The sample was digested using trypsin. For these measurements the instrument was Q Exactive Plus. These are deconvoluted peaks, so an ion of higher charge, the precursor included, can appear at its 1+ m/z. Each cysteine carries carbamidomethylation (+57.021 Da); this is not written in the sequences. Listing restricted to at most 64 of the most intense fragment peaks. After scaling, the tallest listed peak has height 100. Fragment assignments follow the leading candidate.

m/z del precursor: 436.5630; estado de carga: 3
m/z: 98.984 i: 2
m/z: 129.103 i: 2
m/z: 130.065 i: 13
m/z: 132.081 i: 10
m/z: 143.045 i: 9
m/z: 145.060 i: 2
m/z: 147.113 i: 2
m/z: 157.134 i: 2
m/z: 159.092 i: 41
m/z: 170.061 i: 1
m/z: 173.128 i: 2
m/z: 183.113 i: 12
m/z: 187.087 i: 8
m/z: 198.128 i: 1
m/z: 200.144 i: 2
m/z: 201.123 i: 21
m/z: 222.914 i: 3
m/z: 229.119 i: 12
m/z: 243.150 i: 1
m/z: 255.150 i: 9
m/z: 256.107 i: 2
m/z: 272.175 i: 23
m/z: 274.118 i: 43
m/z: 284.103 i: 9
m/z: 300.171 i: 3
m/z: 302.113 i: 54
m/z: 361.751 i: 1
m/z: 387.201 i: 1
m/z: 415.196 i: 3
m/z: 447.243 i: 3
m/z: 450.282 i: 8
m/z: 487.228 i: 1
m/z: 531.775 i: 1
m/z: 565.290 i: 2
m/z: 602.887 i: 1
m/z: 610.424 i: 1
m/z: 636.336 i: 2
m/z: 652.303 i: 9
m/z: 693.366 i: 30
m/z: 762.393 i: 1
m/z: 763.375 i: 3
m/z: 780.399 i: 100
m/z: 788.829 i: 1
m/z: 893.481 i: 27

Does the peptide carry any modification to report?
Negative.

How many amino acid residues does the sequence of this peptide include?
11 amino acid residues.

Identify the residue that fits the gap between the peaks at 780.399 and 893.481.
The observed gap, 113.082, agrees with the residue mass of leucine or isoleucine (L/I), 113.084.

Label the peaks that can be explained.
780.399 y7; 302.113 int(DW); 274.118 int(DW-CO); 159.092 imm W; 693.366 y6; 893.481 y8; 272.175 int(WL-CO); 201.123 a2; 229.119 b2; 450.282 y3; 763.375 y7-NH3; 415.196 b3; 300.171 int(WL); 447.243 y8²⁺; 145.060 int(SG); 636.336 y5; 129.103 y1-H2O; 147.113 y1; 762.393 y7-H2O; 531.775 y9-NH3²⁺; 387.201 a3

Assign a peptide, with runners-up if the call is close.
IDWLSGADRFK
ID confidence: 99%